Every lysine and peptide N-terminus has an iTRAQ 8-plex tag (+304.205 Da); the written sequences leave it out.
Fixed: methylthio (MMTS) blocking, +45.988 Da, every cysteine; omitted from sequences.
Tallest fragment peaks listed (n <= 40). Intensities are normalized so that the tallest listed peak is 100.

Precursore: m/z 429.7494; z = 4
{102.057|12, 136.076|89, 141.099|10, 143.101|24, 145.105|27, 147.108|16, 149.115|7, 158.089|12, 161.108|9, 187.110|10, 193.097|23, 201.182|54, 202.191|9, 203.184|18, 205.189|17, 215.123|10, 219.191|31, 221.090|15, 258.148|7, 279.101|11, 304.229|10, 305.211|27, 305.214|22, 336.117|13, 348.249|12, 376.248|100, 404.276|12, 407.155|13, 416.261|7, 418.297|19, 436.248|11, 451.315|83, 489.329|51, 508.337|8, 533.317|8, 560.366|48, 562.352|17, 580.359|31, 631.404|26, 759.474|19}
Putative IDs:
#1 ALAAAGYDVEK	high, 99%
Molecular formula: C63[13C]14H126N18[15N]2O23 | Bond coverage: 7 of 10 | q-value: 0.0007 | Order not fixed by the main ion series: A5-G6, Y7-V9
Fragment matches:
ion	m/z
imm(Y)	136.076
internal-GY-CO	193.097
internal-GY	221.090
intact tag	305.211
internal-GYD	336.117
a1	348.249
b1	376.248
internal-AGYD	407.155
y1	451.315
b2	489.329
b3	560.366
y2-H2O	562.352
y2	580.359
b4	631.404
b6	759.474

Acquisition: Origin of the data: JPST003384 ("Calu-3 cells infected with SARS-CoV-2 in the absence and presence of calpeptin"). Sample: Homo sapiens. Sample conditions: strain: Calu-3; material: cells. The peptides result from digestion with trypsin. The data come from TripleTOF 5600.